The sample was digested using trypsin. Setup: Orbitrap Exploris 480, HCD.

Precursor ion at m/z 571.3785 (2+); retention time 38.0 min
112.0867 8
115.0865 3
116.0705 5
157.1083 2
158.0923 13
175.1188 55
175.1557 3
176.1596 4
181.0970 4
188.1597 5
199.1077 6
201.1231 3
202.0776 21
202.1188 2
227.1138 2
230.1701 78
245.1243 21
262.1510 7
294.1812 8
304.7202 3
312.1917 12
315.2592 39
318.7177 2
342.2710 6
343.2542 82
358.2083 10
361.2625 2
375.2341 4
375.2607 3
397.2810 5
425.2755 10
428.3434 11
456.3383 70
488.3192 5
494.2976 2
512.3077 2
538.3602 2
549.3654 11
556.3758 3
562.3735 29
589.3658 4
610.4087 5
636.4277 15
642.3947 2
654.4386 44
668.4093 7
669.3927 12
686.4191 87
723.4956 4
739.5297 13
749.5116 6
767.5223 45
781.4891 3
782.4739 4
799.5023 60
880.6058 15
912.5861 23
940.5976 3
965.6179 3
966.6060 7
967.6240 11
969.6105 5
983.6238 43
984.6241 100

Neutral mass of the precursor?
From (m/z − 1.00728) × 2 we get 1140.742 Da.

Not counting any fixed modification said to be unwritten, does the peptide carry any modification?
Yes. On the peptide: a TMT 6/10/11-plex tag on the N-terminus.

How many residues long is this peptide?
Residues: 8.

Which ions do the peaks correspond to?
imm R-NH3 112.0867
y1-H2O 157.1083
y1-NH3 158.0923
y1 175.1188
PT-H2O internal 181.0970
PT internal 199.1077
LS internal 201.1231
cleaved tag 230.1701
y2-NH3 245.1243
y2 262.1510
IPT-H2O internal 294.1812
IPT internal 312.1917
a1 315.2592
b1 343.2542
y3-NH3 358.2083
y3 375.2341
IPTI internal 425.2755
a2 428.3434
b2 456.3383
y4 488.3192
PTILS internal 512.3077
prec-H2O++ 562.3735
y5 589.3658
b4-H2O 636.4277
b4 654.4386
y6-H2O 668.4093
y6-NH3 669.3927
y6 686.4191
a5 739.5297
b5-H2O 749.5116
b5 767.5223
y7-H2O 781.4891
y7-NH3 782.4739
y7 799.5023
b6 880.6058

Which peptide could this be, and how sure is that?
(tmt)-IIPTILSR
Conf.: 90%
Next best: (tmt)-ILPTILSR [5%]